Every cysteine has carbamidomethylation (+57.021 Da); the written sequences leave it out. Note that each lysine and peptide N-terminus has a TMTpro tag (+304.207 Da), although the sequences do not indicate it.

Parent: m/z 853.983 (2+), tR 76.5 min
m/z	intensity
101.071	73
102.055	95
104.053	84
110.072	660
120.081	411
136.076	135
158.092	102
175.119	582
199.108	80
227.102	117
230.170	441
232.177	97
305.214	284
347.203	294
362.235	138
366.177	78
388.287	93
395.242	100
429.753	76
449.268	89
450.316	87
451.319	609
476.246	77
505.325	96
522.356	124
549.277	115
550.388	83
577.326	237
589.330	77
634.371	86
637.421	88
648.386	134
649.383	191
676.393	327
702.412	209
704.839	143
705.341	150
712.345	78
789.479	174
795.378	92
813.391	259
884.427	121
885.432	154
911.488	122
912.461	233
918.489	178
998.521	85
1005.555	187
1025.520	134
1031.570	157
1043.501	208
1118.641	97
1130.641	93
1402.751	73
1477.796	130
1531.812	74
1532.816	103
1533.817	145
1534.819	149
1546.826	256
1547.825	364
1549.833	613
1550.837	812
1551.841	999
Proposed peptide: GSQVISEIIETAR
Assignment confidence: almost certain, 99%
Formula: C67[13C]7H128N18[15N]2O25
Calculated monoisotopic mass: 1705.9535 Da
Share of listed intensity explained: 27%
Backbone bonds with an ion: 10 of 12
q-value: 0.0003
Observed mass: 1705.951 Da
Residues the ladder does not order: S6-E7, T11-A12
What each peak is:
y1	175.12
b4	676.39
y3	347.20
whole tag	305.21
b3	577.33
y6	702.41
b7	1005.56
y8	918.49
b5	789.48
y9	1031.57
b1	362.24
y1-NH3	158.09
b8	1118.64
imm. E	102.06
y10	1130.64
b2	449.27
y5	589.33
y4	476.25
imm. Q	101.07

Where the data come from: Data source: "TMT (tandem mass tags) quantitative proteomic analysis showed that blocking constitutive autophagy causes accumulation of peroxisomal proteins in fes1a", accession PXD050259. The sample was prepared from Arabidopsis thaliana. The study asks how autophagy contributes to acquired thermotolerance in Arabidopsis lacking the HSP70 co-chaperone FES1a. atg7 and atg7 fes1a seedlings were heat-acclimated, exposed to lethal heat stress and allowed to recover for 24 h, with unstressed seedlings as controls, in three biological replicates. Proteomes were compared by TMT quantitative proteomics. The sample: material: seedlings; medium: MS solid medium. The proteins underwent trypsin digestion. Fragmentation was carried out by HCD, with Q Exactive HF as the instrument.